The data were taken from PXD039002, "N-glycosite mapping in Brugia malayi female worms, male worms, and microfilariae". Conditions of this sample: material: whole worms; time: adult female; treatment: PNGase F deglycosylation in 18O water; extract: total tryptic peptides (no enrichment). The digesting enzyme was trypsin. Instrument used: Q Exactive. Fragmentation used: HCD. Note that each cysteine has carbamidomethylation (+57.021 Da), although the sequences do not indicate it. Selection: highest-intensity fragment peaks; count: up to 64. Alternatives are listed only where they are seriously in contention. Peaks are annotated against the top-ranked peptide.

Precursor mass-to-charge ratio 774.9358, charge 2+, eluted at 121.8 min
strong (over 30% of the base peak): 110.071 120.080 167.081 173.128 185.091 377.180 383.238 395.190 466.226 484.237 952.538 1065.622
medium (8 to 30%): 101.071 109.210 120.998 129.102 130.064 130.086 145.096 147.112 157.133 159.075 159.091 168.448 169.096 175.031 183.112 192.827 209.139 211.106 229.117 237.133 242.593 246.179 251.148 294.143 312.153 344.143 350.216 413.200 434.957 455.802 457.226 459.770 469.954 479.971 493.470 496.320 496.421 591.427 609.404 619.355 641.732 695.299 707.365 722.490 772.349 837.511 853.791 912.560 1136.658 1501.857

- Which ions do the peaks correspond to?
  y1: 147.11
y2: 246.18
y3: 383.24
y4: 496.32
y5: 609.40
y6: 722.49
y7: 837.51
y8: 952.54
y9: 1065.62
y10: 1136.66
y11 2+: 619.36
b2: 211.11
b3: 312.15
b4: 413.20
b5: 484.24
y1-H2O: 129.10
y1-NH3: 130.09
b3-H2O: 294.14
b4-H2O: 395.19
b5-H2O: 466.23
a2: 183.11
HV-CO internal: 209.14
LD internal: 229.12
HV internal: 237.13
LH internal: 251.15
LDD internal: 344.14
LHV internal: 350.22
LDDL internal: 457.23
immonium Q: 101.07
immonium H: 110.07

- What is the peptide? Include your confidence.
  [Gln->pyro-Glu]-QVTTALDDLLLHVK (prob. 99%)

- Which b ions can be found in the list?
  b2, b3, b4 and b5.